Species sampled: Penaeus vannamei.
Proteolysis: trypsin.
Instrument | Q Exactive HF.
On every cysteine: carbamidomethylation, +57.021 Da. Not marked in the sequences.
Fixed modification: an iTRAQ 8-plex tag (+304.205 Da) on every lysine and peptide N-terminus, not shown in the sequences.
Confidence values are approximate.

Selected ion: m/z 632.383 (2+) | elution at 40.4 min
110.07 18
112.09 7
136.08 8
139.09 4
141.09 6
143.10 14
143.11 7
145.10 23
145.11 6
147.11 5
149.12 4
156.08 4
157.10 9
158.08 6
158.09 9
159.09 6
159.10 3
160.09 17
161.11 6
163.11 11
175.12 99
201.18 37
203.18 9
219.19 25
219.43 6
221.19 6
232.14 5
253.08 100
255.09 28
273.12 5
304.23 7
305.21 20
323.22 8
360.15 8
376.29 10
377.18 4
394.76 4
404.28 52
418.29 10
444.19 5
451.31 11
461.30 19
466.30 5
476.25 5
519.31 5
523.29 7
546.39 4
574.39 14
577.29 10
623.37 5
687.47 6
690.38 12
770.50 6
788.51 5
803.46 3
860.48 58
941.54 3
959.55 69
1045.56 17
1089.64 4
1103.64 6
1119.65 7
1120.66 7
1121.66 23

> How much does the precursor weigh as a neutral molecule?
Evaluating 2 × (m/z − 1.00728) gives 1262.751 Da.

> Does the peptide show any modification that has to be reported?
Negative.

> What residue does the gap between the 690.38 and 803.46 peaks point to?
gap=113.08; residue=leucine or isoleucine (L/I); residue mass=113.08

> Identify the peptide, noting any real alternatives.
VGILTVSDR [99%]

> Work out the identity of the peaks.
* 175.12 = y1
* 377.18 = y3
* 476.25 = y4
* 577.29 = y5
* 690.38 = y6
* 803.46 = y7
* 860.48 = y8
* 404.28 = b1
* 461.30 = b2
* 574.39 = b3
* 687.47 = b4
* 788.51 = b5
* 1089.64 = b8
* 158.09 = y1-17
* 273.12 = y2-17
* 360.15 = y3-17
* 770.50 = b5-18
* 376.29 = a1
* 546.39 = a3
* 623.37 = precursor-18^2+
* 112.09 = imm R-17

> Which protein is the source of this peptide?
Gephyrin (C7M84_002958, A0A3R7SWB1), residues 6 to 14.

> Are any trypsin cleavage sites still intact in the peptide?
Zero.